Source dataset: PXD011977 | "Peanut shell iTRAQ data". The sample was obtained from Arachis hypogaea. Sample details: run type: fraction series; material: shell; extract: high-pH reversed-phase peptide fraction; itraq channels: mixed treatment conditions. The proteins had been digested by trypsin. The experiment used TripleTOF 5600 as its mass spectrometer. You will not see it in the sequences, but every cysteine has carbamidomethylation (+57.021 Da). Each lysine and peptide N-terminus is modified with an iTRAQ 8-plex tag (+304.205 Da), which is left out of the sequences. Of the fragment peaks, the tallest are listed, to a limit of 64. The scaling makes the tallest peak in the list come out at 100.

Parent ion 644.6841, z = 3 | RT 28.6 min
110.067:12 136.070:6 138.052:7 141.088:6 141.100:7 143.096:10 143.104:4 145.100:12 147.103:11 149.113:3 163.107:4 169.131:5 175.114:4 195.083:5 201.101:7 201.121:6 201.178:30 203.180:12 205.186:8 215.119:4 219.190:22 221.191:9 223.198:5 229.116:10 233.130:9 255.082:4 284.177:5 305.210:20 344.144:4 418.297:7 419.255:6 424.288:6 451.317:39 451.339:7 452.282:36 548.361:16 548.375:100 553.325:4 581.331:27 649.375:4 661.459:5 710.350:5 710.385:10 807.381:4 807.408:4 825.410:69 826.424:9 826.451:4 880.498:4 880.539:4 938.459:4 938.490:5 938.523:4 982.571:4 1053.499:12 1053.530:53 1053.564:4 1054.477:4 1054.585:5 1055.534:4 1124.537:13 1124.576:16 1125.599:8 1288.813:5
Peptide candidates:
1. FEEDLDAM(ox)LPK (confident)
PTMs: oxidation on M8
Calculated monoisotopic mass: 1931.0171 Da
Precursor error: +6.9 ppm
Explained intensity: 42%
Cleavages seen: 9 of 10
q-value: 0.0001
From protein: Formate dehydrogenase, mitochondrial (Ahy_A05g022553, A0A444Z225)
Taxon: Arachis hypogaea
Observed mass: 1931.030 Da
Explained peaks: 451.317: y1, 548.375: y2, 661.459: y3, 452.282: b1, 581.331: b2, 825.410: b4, 938.490: b5, 1053.499: b6, 1124.537: b7, 807.381: b4-18, 424.288: a1, 553.325: a2